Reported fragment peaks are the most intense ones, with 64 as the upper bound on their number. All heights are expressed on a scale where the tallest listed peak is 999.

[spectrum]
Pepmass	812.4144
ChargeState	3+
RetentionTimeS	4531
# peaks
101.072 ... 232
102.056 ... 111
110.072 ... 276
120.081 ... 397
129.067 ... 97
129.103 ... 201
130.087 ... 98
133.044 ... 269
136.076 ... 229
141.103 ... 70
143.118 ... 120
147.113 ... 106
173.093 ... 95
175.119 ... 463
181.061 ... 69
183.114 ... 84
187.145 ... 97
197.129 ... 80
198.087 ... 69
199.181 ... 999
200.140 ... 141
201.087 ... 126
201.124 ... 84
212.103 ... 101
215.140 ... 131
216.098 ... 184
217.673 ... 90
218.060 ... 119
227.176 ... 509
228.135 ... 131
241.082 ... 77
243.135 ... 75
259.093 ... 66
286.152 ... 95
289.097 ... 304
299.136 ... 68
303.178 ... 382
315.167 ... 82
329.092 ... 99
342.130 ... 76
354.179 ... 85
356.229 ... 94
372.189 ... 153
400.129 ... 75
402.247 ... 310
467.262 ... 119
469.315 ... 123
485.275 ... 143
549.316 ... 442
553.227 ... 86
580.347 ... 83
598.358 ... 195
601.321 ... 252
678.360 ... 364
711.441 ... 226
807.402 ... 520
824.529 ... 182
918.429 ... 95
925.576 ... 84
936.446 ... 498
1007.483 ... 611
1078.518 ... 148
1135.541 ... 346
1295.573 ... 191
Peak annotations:
101.072,immonium Q
102.056,immonium E
120.081,immonium F
129.067,internal-GA
133.044,immonium C(cam)
173.093,internal-AE-CO
175.119,y1
187.145,internal-LT-CO
197.129,internal-LT-H2O
198.087,internal-SQ-H2O
199.181,a2
200.140,internal-VQ-CO
201.087,internal-AE
215.140,internal-LT
216.098,internal-SQ
218.060,internal-C[Carbamidomethyl]G
227.176,b2
228.135,internal-VQ
241.082,internal-EE-H2O
243.135,internal-LE
259.093,internal-EE
286.152,y2-NH3
289.097,internal-QC[Carbamidomethyl]
303.178,y2
354.179,internal-EK[GG]-H2O
356.229,internal-K[GG]L
372.189,internal-EK[GG]
402.247,y3
467.262,internal-LEK[GG]-H2O
469.315,internal-K[GG]LL
485.275,internal-LEK[GG]
549.316,y4
580.347,b4-H2O
598.358,b4
678.360,y5
711.441,b5
807.402,y6
824.529,b6
918.429,y7-H2O
925.576,b7
936.446,y7
1007.483,y8
1078.518,y9
1135.541,y10
1295.573,y11
Best candidate: LLEK[GG]LLTSQC[Carbamidomethyl]GAAEEEFVQR
Confidence: confident
Runners-up: nothing close
Calculated mass: 2434.2162 Da; Cleavages seen: 16 of 19; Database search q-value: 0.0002; Observed mass: 2434.221 Da; Order not fixed by the main ion series: E3-K4, S8-Q9

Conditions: organism=Homo sapiens. The sample: strain: U2OS; material: cells; treatment: MG132 (proteasome inhibitor); dose: 10 µM; time: 4 h; medium: DMEM with 10% fetal bovine serum; extract: diGly (K-ε-GG) antibody enrichment; fraction: pool P1. Proteins were subjected to digestion with trypsin. These are HCD spectra acquired on Q Exactive.